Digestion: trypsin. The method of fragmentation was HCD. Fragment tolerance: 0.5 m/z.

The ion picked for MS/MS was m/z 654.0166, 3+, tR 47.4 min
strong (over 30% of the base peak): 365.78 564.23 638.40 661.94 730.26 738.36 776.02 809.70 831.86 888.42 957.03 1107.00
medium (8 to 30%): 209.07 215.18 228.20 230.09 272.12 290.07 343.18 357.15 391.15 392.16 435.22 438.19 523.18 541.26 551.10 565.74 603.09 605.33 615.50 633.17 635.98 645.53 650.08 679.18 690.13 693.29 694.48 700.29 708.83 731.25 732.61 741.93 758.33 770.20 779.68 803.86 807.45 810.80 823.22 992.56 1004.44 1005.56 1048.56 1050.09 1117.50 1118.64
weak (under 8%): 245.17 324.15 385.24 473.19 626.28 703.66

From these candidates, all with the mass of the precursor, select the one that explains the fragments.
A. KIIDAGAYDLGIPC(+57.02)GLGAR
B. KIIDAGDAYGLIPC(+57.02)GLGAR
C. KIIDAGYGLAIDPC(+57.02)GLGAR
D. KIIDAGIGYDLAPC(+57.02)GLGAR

Option B: KIIDAGDAYGLIPC(+57.02)GLGAR. b and y ions matched to peaks: 9 for A, 12 for B, 8 for C and 8 for D.

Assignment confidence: firm
Assignments: b7++ at 357.15; y7++ at 365.78; y5+ at 473.19; b5-H2O+ at 523.18; b5+ at 541.26; y6+ at 633.17; y7+ at 730.26; y7+ isotope at 731.25; y16++ at 803.86; b10+ at 1004.44; b10+ isotope at 1005.56; b11+ at 1117.50; b11+ isotope at 1118.64